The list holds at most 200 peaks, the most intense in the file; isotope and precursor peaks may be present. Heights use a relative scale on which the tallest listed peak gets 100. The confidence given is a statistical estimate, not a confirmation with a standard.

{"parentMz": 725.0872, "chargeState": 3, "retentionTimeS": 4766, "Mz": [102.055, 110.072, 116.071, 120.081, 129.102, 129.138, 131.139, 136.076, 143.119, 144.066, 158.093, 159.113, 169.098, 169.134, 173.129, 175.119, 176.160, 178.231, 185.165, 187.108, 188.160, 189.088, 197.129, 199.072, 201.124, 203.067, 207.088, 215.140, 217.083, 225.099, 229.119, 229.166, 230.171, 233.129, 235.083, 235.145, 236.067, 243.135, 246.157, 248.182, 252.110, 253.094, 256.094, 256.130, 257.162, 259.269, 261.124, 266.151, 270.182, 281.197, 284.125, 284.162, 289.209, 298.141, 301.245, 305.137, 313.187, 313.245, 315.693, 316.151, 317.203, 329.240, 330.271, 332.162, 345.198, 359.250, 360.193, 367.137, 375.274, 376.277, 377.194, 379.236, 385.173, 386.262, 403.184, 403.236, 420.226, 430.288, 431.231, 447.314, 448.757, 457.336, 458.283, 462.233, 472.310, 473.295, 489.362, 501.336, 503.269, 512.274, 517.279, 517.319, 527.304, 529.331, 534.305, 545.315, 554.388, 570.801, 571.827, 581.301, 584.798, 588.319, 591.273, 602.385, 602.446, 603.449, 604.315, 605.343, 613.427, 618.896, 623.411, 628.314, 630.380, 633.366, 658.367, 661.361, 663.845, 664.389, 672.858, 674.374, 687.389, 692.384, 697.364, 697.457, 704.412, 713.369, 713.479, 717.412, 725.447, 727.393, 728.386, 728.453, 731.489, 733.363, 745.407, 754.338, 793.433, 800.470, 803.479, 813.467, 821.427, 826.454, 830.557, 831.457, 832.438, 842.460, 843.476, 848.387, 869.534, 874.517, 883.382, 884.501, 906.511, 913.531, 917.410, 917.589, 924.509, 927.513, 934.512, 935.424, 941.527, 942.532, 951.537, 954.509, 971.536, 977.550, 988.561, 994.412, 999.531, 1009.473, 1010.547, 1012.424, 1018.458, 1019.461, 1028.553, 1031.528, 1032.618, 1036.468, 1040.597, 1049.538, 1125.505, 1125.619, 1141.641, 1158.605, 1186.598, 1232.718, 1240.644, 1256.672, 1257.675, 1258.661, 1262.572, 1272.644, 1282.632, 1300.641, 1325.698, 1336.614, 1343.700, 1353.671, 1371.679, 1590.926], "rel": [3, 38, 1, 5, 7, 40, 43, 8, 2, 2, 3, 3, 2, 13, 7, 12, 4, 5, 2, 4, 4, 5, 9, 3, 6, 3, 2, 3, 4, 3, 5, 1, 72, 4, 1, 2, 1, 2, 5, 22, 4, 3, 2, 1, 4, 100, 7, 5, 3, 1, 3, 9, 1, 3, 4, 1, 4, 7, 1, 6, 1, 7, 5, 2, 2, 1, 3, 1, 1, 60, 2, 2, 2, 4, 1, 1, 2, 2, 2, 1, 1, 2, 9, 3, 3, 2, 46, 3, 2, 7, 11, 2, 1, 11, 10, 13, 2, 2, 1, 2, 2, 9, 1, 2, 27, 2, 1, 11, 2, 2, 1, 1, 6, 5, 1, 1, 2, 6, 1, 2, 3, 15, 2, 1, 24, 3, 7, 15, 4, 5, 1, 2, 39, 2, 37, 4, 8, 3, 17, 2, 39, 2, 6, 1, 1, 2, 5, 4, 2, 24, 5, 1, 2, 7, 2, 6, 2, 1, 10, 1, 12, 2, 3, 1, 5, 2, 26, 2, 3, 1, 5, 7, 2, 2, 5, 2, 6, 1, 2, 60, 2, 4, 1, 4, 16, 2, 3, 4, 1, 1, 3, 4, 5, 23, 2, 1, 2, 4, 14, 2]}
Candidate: DTGNK(tmt)PVSLDSVELIK(tmt), 0.99
Modifications: a TMT 6/10/11-plex tag on K5 and a TMT 6/10/11-plex tag on K16
Elemental formula: C90[13C]8H167N21[15N]2O31
Error: -0.4 ppm
Share of listed intensity explained: 37%
Backbone bonds with an ion: 12 of 15
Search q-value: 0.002
Source protein: General stress protein Ctc (ctc, P14194)
Residues: 34-49
Species: Bacillus subtilis
Neutral mass: 2172.240 Da
Order not fixed by the main ion series: D1-T2, G3-K5
Peaks accounted for: 376.277 y1, 489.362 y2, 602.446 y3, 731.489 y4, 830.557 y5, 917.589 y6, 1032.618 y7, 217.083 b2, 745.407 b5, 842.460 b6, 941.527 b7, 1028.553 b8, 1141.641 b9, 1256.672 b10, 1343.700 b11, 359.250 y1-17, 713.479 y4-18, 199.072 b2-18, 256.094 b3-18, 727.393 b5-18, 728.386 b5-17, 924.509 b7-17, 1010.547 b8-18, 1325.698 b11-18, 663.845 b11-17^2, 189.088 a2, 717.412 a5, 913.531 a7, 266.151 internal-PVS-18, 284.162 internal-PVS, 298.141 internal-SLD-18, 316.151 internal-SLD, 403.184 internal-SLDS, 512.274 internal-PVSLD, 529.331 internal-GNK(tmt), 554.388 internal-K(tmt)PV, 630.380 internal-TGNK(tmt), 102.055 imm E, 230.171 intact tag, 129.138 reporter ion, 131.139 reporter ion, 603.449 y3 isotope, 942.532 b7 isotope, 1257.675 b10 isotope

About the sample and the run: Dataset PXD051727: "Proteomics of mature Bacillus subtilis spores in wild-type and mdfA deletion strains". Sample: Bacillus subtilis PY79. The study asks how metabolic differentiation during sporulation, which depends on the mdfA (yjbA) gene, affects the proteome of mature Bacillus subtilis spores. Wild-type and mdfA deletion spores were labelled with two TMT10plex tags (129C and 130N), combined, and split into eight high-pH reversed-phase fractions. Recorded for this sample: strain: PY79; material: mature spores; extract: high pH reversed-phase peptide fraction; fraction: 3. The protease here was trypsin. What were the spectra measured on? Orbitrap Fusion.